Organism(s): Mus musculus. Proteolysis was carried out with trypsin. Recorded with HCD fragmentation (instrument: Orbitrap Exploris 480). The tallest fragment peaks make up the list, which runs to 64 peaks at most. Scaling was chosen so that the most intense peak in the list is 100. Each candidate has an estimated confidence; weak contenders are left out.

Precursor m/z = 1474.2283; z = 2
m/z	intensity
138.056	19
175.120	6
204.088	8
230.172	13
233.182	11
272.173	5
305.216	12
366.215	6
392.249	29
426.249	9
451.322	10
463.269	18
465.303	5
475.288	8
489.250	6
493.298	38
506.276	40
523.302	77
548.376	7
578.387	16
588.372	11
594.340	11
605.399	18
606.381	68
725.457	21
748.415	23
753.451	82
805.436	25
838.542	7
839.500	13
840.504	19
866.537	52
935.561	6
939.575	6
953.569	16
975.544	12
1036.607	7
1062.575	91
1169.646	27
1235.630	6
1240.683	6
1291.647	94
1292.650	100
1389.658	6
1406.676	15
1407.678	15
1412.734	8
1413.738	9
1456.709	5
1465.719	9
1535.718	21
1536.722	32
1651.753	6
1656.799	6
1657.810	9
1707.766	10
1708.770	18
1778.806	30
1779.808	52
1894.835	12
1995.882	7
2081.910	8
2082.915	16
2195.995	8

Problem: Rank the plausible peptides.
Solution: [TMTpro]-STLFLSTDAGDEDGGDSGLGPGAPPGPR
Estimated probability: 99%

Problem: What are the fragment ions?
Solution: 175.12 y1, 272.17 y2, 305.22 cleaved tag, 392.25 b1, 426.25 y4, 465.30 a2, 475.29 b2-H2O, 493.30 b2, 506.28 y5-NH3, 523.30 y5, 578.39 a3, 588.37 b3-H2O, 594.34 y6, 606.38 b3, 725.46 a4, 748.42 y8, 753.45 b4, 805.44 y9, 838.54 a5, 866.54 b5, 935.56 b6-H2O, 953.57 b6, 975.54 y11, 1036.61 b7-H2O, 1062.58 y12, 1169.65 b8, 1240.68 b9, 1291.65 y15, 1292.65 y15 M+1, 1389.66 y16-NH3, 1406.68 y16, 1407.68 y16 M+1, 1412.73 b11, 1413.74 b11 M+1, 1465.72 precursor-NH3^2+, 1535.72 y17, 1536.72 y17 M+1, 1656.80 b13, 1657.81 b13 M+1, 1707.77 y19, 1708.77 y19 M+1, 1778.81 y20, 1779.81 y20 M+1, 2081.91 y23, 2082.92 y23 M+1